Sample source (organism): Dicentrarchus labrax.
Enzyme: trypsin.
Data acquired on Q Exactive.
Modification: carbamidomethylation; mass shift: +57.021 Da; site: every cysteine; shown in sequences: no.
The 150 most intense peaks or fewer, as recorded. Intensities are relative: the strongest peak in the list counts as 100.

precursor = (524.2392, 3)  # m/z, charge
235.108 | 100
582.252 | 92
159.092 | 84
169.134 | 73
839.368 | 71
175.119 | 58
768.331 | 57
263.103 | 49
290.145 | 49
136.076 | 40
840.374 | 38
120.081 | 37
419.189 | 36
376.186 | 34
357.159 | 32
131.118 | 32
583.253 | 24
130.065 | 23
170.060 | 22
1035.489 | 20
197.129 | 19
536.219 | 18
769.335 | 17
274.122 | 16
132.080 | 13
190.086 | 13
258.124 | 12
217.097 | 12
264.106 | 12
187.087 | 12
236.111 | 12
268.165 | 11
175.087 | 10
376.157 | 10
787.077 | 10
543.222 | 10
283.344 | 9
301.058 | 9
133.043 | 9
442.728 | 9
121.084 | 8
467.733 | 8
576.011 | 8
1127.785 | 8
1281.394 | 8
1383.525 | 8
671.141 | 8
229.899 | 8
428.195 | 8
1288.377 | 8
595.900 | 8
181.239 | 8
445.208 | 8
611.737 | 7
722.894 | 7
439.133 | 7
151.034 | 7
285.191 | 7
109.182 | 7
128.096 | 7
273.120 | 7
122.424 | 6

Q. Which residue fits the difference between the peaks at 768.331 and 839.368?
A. Measured gap 71.037 versus residue mass 71.037: a match to alanine (A).

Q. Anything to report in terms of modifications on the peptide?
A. No, none to report.

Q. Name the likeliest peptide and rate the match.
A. DFLCPVAWYEDR (high)

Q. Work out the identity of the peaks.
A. 175.12 (y1) | 290.15 (y2) | 419.19 (y3) | 582.25 (y4) | 768.33 (y5) | 839.37 (y6) | 1035.49 (y8) | 263.10 (b2) | 376.19 (b3) | 536.22 (b4) | 273.12 (y2-NH3) | 376.16 (y5-NH3^2+) | 235.11 (a2) | 169.13 (int. PV-CO) | 197.13 (int. PV) | 258.12 (int. AW) | 268.17 (int. PVA) | 274.12 (int. LC) | 357.16 (int. CPV) | 428.20 (int. CPVA) | 120.08 (immonium F) | 133.04 (immonium C(cam)) | 136.08 (immonium Y) | 159.09 (immonium W) | 121.08 (immonium F 13C) | 236.11 (a2 13C) | 264.11 (b2 13C) | 583.25 (y4 13C) | 769.34 (y5 13C) | 840.37 (y6 13C)

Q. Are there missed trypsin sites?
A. Zero missed sites.